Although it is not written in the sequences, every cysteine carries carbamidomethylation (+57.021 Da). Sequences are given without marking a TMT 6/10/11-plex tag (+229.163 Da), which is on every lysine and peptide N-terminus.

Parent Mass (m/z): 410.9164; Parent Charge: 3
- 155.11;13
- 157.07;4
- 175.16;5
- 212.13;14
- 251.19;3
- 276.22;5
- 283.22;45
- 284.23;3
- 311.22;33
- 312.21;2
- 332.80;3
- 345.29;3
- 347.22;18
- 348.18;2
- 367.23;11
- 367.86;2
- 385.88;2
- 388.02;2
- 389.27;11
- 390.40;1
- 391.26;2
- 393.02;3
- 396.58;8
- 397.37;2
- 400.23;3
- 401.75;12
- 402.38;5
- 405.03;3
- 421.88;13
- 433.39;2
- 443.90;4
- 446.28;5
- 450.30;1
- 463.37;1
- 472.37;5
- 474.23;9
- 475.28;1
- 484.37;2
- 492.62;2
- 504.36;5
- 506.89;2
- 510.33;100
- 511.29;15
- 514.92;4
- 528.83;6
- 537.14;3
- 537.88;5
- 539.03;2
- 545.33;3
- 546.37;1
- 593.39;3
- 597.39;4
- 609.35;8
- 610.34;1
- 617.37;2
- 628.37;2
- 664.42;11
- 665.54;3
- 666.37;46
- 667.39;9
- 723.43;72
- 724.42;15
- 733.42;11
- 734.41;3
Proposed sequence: DRLLDTLR (prob. 0.90)
PTMs: only the fixed ones; Calculated mass: 1229.7295 Da; Share of listed intensity explained: 10%; Backbone bonds with an ion: 5 of 7
Fragment ions:
421.88,b5++
389.27,y3
528.83,b7++
175.16,y1
504.36,y4
472.37,b6++
443.90,y7++
597.39,b3-NH3
157.07,y1-H2O
345.29,b1
390.40,y3 13C

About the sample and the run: Species sampled: Homo sapiens. Experimental condition: fraction: 5. Proteins were cut into peptides with trypsin. The fragmentation method was CID, and the measurements were made on Orbitrap Fusion Lumos. Fragment m/z values are accurate only to about 0.5.